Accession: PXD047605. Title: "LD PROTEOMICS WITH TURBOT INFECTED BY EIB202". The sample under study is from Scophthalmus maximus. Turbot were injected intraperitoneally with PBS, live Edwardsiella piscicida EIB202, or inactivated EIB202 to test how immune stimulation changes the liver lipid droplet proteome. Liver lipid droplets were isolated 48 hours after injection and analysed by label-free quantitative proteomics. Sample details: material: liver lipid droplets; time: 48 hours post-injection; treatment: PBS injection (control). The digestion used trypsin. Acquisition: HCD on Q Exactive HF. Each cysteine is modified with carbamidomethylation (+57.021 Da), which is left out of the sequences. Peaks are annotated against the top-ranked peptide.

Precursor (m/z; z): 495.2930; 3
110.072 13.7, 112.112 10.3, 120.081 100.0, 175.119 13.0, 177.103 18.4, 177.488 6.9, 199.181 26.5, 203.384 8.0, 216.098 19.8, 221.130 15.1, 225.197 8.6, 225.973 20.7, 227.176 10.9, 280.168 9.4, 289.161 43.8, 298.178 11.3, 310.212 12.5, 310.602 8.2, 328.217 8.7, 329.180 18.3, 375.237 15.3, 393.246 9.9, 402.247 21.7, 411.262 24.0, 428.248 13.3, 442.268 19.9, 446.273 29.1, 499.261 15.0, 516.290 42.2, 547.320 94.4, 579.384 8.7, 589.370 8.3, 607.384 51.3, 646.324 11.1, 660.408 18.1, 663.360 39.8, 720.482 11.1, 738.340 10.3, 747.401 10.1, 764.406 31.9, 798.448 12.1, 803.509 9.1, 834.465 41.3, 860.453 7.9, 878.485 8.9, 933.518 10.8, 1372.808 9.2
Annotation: {"immonium F": 120.081, "y1": 175.119, "b3-H2O": 280.168, "y3": 289.161, "b3": 298.178, "internal LPV": 310.212, "y4": 402.247, "b4": 411.262, "y5-NH3": 499.261, "y5": 516.290, "a6": 579.384, "b6-H2O": 589.370, "b6": 607.384, "y6": 663.360, "y7": 764.406, "b8-H2O": 803.509}
Call: IPSLPVITFNLGGR
Assignment confidence: 99%
Also possible: none close
Monoisotopic mass: 1482.8558 Da; Precursor mass error: +0.9 ppm; Share of listed intensity explained: 46%; Bond coverage: 9 of 13; Precursor neutral mass: 1482.857 Da; Order not fixed by the main ion series: I1-S3, P5-V6